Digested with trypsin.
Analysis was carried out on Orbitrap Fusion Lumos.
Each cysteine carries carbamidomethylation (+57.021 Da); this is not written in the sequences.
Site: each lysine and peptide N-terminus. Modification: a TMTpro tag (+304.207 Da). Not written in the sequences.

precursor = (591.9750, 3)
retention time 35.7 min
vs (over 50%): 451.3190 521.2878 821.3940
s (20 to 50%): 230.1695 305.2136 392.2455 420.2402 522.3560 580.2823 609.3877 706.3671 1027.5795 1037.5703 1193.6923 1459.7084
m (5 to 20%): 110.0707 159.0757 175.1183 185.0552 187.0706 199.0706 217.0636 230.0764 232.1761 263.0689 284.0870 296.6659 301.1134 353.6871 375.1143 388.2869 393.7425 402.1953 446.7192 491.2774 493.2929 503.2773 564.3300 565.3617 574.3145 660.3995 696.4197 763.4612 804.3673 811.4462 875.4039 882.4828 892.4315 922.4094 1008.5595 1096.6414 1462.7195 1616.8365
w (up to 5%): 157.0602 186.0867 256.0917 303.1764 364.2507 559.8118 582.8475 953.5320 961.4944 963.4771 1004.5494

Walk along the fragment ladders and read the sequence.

The precursor ion at m/z 591.9750 carries charge 3+, so its neutral mass is 1772.903 Da.

The y series is read from the C-terminus and starts from water plus a proton (19.018):
y1 451.3190: +432.3012 = K(+304.21)
y2 522.3560: +71.0370 = A
y3 609.3877: +87.0317 = S
y4 696.4197: +87.0320 = S
y5 811.4462: +115.0265 = D
y6 882.4828: +71.0366 = A
Last y -> MH+ (whole peptide): 891.43 = residues left unassigned

The b ions, taken from the N-terminus, build up from a proton (1.007):
b1 392.2455: +391.2382 = S with the terminal +304.21
b2 521.2878: +129.0423 = E
b4 706.3671: +185.0793 = a mass that would fit A + N, or G + Q
b5 821.3940: +115.0269 = D
b6 892.4315: +71.0375 = A
b7 963.4771: +71.0456 = A

Reading, N- to C-terminus: SE[185.0793]DAADSSAK (unresolved stretches are given as masses).

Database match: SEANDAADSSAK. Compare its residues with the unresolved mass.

Gap 185.0793 -> AN (185.080)
The peptide's calculated mass is 1772.904 Da.

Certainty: 99%
Peaks accounted for: 159.0757: int SA, 186.0867: int AN, 187.0706: int DA, 230.0764: int ND, 301.1134: int AND, 305.2136: cleaved tag, 364.2507: a1, 392.2455: b1, 451.3190: y1, 493.2929: a2, 503.2773: b2-18, 521.2878: b2, 522.3560: y2, 564.3300: a3, 574.3145: b3-18, 609.3877: y3, 696.4197: y4, 706.3671: b4, 804.3673: b5-17, 811.4462: y5, 821.3940: b5, 875.4039: b6-17, 882.4828: y6, 892.4315: b6, 963.4771: b7